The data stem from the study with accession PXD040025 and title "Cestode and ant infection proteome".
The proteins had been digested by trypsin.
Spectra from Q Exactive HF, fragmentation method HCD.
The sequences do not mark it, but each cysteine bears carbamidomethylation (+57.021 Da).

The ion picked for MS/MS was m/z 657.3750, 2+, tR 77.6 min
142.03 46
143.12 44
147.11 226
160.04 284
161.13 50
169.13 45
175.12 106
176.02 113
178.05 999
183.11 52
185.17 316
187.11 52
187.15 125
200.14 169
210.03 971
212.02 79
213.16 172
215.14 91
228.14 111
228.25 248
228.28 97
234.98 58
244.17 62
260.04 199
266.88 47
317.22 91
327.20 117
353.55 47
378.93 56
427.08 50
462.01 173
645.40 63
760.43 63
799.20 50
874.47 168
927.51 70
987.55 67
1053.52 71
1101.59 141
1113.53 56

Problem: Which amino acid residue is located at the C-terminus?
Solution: Lysine (K)

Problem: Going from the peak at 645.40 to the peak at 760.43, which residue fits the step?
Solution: Delta = 115.03; match: aspartate (D) (residue mass 115.03).

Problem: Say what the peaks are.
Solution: 147.11 [y1]; 185.17 [a2]; 213.16 [b2]; 317.22 [y3]; 327.20 [b3]; 645.40 [y6]; 760.43 [y7]; 874.47 [y8]; 987.55 [y9]; 1101.59 [y10]

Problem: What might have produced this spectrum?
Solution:
- VLNLNDNTIGLK: 99%